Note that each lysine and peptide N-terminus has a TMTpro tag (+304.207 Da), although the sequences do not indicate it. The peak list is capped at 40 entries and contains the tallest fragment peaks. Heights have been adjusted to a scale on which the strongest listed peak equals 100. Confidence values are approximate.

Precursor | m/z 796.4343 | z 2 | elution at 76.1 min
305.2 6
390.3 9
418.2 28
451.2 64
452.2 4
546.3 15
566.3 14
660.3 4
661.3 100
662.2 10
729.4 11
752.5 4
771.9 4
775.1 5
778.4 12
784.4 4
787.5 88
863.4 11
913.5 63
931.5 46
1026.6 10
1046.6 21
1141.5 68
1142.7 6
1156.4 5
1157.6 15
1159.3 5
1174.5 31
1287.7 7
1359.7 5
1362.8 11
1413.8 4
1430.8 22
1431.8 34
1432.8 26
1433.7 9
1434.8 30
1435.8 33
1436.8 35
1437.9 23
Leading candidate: IQDW(ox)YDK [probable, 90%]
Calculated monoisotopic mass: 1590.8539 Da; Mass error: +0.1 ppm; Intensity explained: 62%; Protein match: Keratin, type I cytoskeletal 9 (KRT9, P35527); Protein's organism: Homo sapiens; Observed mass: 1590.854 Da
Annotation:
- a1+, 390.3
- b1+, 418.2
- y1+, 451.2
- y1+ iso1, 452.2
- b2+, 546.3
- y2+, 566.3
- b3+, 661.3
- b3+ iso1, 662.2
- y3+, 729.4
- parent-H2O++, 787.5
- b4+, 863.4
- y4+, 931.5
- b5+, 1026.6
- y5+, 1046.6
- b6+, 1141.5
- b6+ iso1, 1142.7
- y6-H2O+, 1156.4
- y6-NH3+, 1157.6
- y6+, 1174.5

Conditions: Derived from Mus musculus. Conditions of this sample: strain: E14 embryonic stem cells, DPY30-mAID; material: cells; extract: immunoprecipitate; mixed conditions: vehicle (DMSO) 0 h and auxin 8 h; anti-RNA polymerase II and IgG control pull-downs. Digest: trypsin. The mass spectrometer used was Orbitrap Fusion Lumos, with CID as the fragmentation method. MS2 resolution: low (0.5 m/z tolerance).